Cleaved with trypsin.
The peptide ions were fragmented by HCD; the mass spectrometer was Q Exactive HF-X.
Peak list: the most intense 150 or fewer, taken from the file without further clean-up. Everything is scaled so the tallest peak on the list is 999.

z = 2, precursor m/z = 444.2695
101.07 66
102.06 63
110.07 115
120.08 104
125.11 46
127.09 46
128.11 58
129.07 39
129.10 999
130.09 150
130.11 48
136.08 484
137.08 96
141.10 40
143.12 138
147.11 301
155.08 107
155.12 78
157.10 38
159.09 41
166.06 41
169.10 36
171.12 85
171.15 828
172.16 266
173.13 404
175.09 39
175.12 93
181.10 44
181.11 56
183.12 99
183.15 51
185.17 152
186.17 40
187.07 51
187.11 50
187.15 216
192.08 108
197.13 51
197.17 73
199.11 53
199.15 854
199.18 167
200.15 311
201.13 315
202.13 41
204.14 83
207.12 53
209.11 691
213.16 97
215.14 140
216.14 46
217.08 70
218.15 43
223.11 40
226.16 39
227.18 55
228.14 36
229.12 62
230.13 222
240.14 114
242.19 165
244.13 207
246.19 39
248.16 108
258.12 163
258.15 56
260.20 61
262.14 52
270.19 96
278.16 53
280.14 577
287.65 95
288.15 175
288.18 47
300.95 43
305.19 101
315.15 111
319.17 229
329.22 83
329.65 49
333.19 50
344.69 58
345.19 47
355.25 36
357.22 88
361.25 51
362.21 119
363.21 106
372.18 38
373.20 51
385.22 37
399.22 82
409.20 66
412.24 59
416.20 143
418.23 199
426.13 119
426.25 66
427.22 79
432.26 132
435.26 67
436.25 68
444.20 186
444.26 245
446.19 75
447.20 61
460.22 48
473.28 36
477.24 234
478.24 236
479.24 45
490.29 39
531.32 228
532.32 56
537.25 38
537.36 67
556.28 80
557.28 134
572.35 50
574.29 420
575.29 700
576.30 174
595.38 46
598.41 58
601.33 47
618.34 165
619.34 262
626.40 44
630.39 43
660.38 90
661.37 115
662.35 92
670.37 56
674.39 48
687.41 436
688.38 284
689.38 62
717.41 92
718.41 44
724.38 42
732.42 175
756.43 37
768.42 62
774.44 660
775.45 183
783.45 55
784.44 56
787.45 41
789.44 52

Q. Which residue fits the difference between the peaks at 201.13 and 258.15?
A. The distance between the peaks is 57.02, which fits the residue mass of glycine (G), 57.02.

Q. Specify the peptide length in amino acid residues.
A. 9 residues in total.

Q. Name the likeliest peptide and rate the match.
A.
* LSGVIVGDK	0.99

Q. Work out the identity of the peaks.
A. 129.10 = y1-H2O, 774.44 = y8, 687.41 = y7, 173.13 = a2, 201.13 = b2, 147.11 = y1, 319.17 = y3, 531.32 = y5, 244.13 = y2-H2O, 775.45 = y8 iso1, 130.09 = y1-NH3, 240.14 = b3-H2O, 183.12 = b2-H2O, 270.19 = int(GVI), 357.22 = b4, 329.22 = a4, 532.32 = y5 iso1, 258.15 = b3, 262.14 = y2, 130.11 = y1-H2O iso1, 630.39 = y6, 202.13 = b2 iso1, 756.43 = y8-H2O